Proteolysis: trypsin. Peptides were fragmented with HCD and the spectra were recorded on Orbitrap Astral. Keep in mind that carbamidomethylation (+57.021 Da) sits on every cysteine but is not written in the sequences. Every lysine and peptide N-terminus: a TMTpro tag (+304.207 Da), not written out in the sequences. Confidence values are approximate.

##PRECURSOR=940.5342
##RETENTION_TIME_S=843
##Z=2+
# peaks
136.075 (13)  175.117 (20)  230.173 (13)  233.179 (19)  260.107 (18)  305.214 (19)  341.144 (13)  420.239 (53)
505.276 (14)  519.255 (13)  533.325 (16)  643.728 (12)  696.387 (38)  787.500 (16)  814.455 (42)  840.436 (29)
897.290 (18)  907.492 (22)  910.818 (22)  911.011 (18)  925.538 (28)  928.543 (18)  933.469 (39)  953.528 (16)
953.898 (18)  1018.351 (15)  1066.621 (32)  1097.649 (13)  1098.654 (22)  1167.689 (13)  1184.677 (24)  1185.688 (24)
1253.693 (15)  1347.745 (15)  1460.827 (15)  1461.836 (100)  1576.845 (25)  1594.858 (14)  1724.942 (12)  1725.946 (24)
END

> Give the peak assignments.
420.239 b1+, 814.455 y7+, 696.387 b3+, 1066.621 b7+, 840.436 b5+, 1185.688 y11+ isotope, 1184.677 y11+, 175.117 y1+, 305.214 tag ion, 953.528 b6+, 533.325 b2+, 1347.745 y12+, 1460.827 y13+, 1097.649 y10+, 136.075 Imm-Y

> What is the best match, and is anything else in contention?
DLYSGLIGPLIVCR, probability 0.99

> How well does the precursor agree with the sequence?
With a calculated m/z of 940.5354, the error comes to -1.2 ppm.

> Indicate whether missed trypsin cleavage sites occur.
Count: 0.

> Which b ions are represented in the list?
b1, b2, b3, b5, b6 and b7.

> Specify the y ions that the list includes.
y1, y7, y10, y11, y12 and y13.